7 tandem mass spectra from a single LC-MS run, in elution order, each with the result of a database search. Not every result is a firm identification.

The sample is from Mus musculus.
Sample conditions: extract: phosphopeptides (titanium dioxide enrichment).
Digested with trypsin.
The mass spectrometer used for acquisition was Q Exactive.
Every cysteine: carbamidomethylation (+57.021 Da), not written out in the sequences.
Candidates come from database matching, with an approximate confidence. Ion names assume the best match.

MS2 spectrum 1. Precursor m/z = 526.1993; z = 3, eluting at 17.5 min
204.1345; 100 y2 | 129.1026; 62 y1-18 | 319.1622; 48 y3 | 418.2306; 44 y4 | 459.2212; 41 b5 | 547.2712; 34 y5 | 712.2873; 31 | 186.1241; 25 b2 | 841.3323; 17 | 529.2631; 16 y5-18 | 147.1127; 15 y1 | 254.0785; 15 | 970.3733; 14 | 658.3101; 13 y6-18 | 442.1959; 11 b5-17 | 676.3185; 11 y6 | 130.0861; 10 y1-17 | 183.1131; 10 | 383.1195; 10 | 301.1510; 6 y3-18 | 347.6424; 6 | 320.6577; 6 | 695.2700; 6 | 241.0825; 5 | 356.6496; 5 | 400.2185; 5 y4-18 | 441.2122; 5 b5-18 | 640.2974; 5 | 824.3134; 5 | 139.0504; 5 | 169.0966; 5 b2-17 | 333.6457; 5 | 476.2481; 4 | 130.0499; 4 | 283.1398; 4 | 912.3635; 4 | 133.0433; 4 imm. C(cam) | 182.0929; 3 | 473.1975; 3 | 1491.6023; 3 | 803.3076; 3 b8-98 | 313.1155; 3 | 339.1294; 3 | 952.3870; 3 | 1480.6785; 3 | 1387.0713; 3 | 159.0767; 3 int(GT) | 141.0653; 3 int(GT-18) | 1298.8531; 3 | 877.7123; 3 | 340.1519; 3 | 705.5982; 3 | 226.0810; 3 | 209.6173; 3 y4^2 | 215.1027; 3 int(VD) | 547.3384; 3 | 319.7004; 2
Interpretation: KGTGDCS(ph)DEEVDGK, high, 98%
Monoisotopic mass: 1575.5760 Da
Matched intensity: 70%

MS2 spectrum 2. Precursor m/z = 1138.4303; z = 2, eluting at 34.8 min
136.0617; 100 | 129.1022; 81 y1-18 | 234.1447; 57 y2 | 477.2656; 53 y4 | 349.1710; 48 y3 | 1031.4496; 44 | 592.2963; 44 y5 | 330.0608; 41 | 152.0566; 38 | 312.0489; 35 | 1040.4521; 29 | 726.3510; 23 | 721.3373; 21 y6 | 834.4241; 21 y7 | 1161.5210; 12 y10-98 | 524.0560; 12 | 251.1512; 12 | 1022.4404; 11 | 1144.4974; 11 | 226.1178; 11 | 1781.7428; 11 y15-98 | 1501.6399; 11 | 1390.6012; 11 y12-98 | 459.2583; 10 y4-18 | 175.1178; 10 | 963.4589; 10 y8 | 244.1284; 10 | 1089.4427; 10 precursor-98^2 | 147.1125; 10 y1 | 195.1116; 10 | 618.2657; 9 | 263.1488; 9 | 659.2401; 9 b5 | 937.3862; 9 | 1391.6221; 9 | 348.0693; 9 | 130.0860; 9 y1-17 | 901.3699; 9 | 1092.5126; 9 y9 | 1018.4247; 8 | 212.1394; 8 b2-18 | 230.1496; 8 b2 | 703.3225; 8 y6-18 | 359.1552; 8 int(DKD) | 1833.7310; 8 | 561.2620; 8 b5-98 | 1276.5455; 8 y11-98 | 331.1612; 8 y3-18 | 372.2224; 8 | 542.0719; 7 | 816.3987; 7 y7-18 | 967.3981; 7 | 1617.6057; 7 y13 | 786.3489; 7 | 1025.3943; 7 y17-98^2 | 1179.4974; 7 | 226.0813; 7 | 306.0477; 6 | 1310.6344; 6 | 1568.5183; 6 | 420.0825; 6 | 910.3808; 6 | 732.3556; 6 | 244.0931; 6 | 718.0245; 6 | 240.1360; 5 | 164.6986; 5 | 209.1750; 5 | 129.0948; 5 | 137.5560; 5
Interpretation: KTS(ph)FDENDS(ph)EELEDKDSK, fairly high, 90%; alternatively KT(ph)SFDENDS(ph)EELEDKDSK, very low, 5%
Localization is not certain.
Monoisotopic mass: 2274.8454 Da
Matched intensity: 46%

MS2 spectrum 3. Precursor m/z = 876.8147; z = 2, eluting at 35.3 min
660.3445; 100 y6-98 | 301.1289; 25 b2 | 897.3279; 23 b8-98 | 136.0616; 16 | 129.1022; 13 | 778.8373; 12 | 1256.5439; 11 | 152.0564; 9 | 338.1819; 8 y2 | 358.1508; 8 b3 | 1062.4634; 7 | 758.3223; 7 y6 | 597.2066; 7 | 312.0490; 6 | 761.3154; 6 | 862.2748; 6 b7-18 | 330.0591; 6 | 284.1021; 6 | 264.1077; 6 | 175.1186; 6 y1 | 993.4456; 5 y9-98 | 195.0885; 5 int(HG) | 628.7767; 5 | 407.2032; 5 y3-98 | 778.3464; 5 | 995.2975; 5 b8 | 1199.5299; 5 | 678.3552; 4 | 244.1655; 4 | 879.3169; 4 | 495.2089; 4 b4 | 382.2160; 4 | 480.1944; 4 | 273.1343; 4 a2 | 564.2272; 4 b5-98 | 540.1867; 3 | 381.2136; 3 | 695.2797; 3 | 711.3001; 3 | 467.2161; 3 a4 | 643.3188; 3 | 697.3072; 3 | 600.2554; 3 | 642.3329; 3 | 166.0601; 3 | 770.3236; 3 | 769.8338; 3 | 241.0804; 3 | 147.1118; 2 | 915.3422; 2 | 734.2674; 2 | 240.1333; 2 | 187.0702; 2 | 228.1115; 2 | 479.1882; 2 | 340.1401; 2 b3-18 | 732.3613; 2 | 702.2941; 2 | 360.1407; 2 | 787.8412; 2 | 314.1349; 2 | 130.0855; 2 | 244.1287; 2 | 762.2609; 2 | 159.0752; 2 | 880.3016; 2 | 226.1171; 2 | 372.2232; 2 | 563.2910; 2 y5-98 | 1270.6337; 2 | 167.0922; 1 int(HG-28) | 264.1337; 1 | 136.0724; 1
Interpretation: YHGHS(ph)MSDPGVS(ph)YR, high, 98%
Monoisotopic mass: 1751.6164 Da
Matched intensity: 51%

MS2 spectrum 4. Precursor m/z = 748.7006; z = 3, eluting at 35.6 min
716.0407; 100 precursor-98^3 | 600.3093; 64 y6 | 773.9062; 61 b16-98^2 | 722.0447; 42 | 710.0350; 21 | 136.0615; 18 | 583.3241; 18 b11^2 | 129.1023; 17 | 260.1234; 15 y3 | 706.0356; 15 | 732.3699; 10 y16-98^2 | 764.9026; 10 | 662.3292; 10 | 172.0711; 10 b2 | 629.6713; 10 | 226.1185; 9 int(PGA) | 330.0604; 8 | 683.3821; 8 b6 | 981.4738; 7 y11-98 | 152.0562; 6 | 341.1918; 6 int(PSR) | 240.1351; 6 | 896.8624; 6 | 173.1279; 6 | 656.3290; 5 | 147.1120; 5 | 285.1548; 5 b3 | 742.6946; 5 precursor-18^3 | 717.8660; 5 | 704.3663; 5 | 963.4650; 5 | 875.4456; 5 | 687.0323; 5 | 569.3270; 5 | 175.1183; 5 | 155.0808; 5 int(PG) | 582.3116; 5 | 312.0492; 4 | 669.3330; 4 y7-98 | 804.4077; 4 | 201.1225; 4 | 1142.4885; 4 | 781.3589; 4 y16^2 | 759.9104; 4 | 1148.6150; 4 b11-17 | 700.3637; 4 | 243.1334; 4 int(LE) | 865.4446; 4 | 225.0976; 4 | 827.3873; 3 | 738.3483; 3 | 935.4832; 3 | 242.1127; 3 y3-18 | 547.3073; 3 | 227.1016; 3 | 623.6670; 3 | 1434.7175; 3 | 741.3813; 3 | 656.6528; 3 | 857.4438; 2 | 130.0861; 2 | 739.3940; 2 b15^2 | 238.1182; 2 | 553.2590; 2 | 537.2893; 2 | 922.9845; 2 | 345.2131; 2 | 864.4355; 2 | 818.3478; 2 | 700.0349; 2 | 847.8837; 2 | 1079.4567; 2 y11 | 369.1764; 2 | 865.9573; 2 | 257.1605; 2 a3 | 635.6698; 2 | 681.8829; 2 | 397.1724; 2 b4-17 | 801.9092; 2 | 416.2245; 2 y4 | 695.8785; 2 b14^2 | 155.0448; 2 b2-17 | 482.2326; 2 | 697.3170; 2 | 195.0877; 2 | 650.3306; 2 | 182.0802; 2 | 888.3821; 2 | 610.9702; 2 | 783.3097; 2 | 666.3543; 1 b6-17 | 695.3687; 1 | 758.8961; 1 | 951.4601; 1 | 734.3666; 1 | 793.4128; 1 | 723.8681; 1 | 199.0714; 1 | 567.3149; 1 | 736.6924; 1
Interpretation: GNLELRPGATRPGASS(ph)PSRPGS, fairly high, 90%
Monoisotopic mass: 2243.0808 Da
Matched intensity: 51%

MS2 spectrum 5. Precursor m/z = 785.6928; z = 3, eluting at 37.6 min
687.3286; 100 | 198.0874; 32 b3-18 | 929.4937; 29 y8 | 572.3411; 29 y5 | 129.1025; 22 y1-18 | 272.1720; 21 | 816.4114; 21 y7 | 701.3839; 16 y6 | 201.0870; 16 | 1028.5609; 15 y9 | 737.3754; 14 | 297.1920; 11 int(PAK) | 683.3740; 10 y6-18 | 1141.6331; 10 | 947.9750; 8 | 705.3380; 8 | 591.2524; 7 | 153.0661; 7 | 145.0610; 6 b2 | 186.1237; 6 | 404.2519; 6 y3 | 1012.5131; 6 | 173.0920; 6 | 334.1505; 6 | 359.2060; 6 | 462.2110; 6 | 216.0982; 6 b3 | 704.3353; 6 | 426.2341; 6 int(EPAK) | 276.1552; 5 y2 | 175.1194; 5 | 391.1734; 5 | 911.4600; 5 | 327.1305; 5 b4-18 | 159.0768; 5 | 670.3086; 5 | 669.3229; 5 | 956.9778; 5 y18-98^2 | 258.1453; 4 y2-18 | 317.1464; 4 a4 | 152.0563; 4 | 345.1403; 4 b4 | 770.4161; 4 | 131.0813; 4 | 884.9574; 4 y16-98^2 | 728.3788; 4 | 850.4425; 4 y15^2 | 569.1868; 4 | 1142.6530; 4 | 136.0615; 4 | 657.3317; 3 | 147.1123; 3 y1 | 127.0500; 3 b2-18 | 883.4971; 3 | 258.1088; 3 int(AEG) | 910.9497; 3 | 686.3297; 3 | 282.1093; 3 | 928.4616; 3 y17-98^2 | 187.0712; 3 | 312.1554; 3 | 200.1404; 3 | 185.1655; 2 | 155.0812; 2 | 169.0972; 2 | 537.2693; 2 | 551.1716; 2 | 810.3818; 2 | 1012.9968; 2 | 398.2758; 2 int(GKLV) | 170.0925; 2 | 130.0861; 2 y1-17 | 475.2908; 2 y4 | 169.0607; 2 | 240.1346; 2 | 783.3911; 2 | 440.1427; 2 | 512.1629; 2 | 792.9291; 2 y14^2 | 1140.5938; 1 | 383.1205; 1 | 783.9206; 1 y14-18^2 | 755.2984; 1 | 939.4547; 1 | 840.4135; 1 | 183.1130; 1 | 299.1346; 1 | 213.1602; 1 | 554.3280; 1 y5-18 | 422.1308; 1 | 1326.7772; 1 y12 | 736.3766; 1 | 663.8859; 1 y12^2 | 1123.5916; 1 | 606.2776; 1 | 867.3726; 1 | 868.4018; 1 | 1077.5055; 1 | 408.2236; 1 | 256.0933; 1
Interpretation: GSAEGSS(ph)DEEGKLVIDEPAKEK, medium, 80%; alternatively GSAEGS(ph)SDEEGKLVIDEPAKEK, very low, 15%
Localization is not certain.

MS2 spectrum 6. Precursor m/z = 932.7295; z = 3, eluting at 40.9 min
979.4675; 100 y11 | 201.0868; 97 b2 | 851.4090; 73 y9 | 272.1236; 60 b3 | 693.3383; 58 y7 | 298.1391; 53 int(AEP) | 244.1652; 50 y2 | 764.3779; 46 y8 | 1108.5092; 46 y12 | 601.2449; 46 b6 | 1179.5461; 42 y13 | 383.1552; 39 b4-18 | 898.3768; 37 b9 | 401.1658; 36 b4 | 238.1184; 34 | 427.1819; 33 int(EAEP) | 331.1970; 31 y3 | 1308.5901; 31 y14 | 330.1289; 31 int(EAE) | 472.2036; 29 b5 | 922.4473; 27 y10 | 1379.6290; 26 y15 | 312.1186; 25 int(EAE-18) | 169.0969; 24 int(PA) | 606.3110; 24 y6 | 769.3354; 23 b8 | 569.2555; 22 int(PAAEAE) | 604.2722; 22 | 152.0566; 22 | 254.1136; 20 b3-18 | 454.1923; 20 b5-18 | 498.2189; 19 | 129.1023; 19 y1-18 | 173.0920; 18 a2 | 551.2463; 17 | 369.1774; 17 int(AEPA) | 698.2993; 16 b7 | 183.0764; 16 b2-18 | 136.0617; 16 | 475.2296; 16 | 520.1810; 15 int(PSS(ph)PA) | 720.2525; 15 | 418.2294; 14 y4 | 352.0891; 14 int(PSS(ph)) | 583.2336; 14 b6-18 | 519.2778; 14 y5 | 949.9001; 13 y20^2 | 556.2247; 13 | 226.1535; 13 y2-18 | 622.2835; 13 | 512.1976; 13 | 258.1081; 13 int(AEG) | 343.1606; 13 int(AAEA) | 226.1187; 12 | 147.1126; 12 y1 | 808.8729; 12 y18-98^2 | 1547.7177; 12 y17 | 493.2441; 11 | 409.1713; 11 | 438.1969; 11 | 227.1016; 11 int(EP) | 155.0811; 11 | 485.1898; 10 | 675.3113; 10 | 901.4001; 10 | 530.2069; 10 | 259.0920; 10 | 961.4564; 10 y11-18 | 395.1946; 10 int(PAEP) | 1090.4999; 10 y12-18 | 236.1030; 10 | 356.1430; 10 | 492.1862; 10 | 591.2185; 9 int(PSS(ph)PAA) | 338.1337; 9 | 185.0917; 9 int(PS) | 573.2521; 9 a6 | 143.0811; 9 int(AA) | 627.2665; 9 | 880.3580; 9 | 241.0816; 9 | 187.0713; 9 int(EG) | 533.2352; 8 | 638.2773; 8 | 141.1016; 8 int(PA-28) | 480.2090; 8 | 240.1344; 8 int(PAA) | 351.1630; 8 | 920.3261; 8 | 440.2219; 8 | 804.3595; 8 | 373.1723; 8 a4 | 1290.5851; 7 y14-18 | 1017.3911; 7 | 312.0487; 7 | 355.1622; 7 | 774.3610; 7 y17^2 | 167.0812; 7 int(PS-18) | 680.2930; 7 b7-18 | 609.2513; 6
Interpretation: EAAEAEPAEPSS(ph)PAAEAEGASASSTSSPK, fairly high, 95%
Monoisotopic mass: 2795.1658 Da
Matched intensity: 77%

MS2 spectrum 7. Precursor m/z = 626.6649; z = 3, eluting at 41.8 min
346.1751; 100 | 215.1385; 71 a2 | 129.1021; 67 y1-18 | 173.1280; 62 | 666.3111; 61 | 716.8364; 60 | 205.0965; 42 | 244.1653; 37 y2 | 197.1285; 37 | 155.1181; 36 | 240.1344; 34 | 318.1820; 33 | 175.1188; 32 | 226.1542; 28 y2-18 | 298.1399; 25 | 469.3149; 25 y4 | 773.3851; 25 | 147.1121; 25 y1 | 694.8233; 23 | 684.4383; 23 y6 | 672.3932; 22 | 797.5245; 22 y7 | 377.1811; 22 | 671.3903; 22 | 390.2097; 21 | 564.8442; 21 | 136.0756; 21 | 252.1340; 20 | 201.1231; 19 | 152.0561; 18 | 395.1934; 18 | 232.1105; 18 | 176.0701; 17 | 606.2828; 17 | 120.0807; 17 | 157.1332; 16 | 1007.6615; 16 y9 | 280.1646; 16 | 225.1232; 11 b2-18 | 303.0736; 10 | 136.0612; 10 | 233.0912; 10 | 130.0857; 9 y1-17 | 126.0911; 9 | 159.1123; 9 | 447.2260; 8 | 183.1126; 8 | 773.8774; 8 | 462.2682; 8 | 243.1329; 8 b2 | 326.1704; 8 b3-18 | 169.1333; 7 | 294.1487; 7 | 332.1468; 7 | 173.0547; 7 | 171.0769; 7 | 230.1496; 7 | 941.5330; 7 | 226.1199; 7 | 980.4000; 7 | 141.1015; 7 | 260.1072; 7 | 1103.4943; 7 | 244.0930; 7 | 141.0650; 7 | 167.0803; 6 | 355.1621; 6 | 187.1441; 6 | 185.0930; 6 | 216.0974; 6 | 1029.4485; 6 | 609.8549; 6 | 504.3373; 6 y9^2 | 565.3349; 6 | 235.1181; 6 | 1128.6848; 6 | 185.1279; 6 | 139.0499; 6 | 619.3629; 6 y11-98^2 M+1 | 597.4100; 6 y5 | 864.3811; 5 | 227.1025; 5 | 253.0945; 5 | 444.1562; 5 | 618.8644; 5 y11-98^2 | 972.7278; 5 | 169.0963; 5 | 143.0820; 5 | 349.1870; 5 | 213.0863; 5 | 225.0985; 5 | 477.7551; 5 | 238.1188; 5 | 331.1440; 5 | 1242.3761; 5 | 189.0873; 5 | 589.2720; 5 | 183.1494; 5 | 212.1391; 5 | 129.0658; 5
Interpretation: ELTSICS(ph)PIISKPKPK, fairly high, 90%; alternatively ELTS(ph)ICSPIISKPKPK, very low, 5%
Localization is not certain.
Monoisotopic mass: 1876.9733 Da
Matched intensity: 23%